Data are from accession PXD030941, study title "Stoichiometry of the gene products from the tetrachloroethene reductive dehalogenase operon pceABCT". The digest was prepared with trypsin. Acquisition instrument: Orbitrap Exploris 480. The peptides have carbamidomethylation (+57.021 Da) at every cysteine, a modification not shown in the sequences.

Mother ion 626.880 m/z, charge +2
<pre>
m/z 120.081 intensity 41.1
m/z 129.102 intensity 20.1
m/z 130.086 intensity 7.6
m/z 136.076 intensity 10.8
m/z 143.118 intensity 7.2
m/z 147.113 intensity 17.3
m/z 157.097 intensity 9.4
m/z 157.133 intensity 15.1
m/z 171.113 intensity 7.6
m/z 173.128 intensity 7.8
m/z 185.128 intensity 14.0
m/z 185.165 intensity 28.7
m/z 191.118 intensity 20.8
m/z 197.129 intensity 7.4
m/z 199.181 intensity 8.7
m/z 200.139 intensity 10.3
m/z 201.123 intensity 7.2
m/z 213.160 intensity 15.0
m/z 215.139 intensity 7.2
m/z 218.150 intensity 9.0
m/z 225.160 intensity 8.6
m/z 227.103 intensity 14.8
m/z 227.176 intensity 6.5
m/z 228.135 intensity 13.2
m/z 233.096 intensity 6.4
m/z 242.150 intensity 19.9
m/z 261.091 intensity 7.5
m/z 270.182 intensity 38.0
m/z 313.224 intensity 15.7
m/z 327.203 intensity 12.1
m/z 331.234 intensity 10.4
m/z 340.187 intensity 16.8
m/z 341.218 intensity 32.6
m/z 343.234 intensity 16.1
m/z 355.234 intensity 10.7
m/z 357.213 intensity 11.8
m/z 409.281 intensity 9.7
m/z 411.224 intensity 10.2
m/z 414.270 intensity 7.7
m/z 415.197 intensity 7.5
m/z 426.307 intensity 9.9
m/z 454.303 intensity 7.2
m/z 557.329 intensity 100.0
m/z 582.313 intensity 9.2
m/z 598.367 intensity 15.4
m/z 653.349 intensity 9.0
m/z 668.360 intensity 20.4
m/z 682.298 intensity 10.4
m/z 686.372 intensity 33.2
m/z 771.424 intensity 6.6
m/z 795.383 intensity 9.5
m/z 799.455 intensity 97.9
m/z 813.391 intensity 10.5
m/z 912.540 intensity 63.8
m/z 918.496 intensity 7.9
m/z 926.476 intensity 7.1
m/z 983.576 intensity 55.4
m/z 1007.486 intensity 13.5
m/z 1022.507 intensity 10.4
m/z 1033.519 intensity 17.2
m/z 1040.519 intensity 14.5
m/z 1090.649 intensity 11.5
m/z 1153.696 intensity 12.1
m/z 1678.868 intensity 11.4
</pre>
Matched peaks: [(147.113, "y1 +K"), (218.150, "y2 +A"), (331.234, "y3 +I"), (557.329, "y5 +PE"), (686.372, "y6 +E"), (799.455, "y7 +L"), (912.540, "y8 +I"), (983.576, "y9 +A"), (157.097, "b2 +VG"), (270.182, "b3 +L"), (341.218, "b4 +A"), (454.303, "b5 +I"), (130.086, "y1-17"), (200.139, "y2-18"), (201.123, "y2-17"), (313.224, "y3-18"), (668.360, "y6-18"), (129.102, "a2"), (426.307, "a5"), (143.118, "int GL-28"), (157.133, "int LA-28"), (171.113, "int GL"), (185.128, "int LA"), (199.181, "int IL-28"), (227.103, "int EP"), (227.176, "int IL"), (242.150, "int GLA"), (340.187, "int LEP"), (355.234, "int GLAI"), (411.224, "int PEIA")]
Best hit: VGLAILEPEIAK [very high]
Formula: C58H101N13O17
Monoisotopic mass: 1251.7438 Da
Matched intensity: 63%
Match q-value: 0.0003
Neutral mass: 1251.745 Da